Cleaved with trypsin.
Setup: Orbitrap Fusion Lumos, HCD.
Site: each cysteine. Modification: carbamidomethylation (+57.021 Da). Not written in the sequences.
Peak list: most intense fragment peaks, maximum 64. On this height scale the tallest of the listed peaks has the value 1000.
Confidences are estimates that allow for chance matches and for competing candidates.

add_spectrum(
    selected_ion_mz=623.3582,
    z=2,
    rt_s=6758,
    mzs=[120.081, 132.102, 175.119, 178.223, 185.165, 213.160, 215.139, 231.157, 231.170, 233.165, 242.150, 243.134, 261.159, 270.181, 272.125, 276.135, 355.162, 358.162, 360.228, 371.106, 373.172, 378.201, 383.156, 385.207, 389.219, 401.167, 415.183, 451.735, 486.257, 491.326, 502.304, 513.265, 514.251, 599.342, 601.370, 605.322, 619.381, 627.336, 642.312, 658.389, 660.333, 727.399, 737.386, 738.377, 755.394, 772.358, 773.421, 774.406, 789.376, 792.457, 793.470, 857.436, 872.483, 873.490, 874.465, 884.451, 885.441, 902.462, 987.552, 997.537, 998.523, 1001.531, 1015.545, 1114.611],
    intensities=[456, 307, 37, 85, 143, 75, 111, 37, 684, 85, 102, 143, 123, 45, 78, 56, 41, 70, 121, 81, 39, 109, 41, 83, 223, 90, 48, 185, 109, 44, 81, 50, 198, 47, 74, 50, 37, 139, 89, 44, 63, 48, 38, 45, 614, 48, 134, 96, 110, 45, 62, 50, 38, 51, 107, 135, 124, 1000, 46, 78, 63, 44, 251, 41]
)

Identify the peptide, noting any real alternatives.
IEDGVLQFLVL
Assignment confidence: 99%

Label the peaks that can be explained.
b8 at 902.462; y2 at 231.170; b7 at 755.394; immonium F at 120.081; y1 at 132.102; b9 at 1015.545; int LQF at 389.219; b5 at 514.251; b2 at 243.134; b6 at 627.336; b8-H2O at 884.451; b8-NH3 at 885.441; int FL at 261.159; int FLV at 360.228; a2 at 215.139; a5 at 486.257; a8 at 874.465; int LQ at 242.150; int EDGV at 401.167; int FL-CO at 233.165; int DGVL at 385.207; int LQFL at 502.304; b9-H2O at 997.537; int DGV at 272.125; y2-H2O at 213.160; b3 at 358.162; b9-NH3 at 998.523; int QF at 276.135; b4 at 415.183; a7 at 727.399; a6 at 599.342; a9 at 987.552; int GVL at 270.181; y4 at 491.326; b10 at 1114.611; b7-H2O at 737.386; y5 at 619.381

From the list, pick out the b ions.
b2, b3, b4, b5, b6, b7, b8, b9 and b10.

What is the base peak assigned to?
m/z 902.462 is b8: the first 8 residues (IEDGVLQF), charge 1+.

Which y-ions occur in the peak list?
y1, y2, y4 and y5.

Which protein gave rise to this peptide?
Collagen alpha-3(VI) chain (COL6A3, P12111), residues 936 to 946.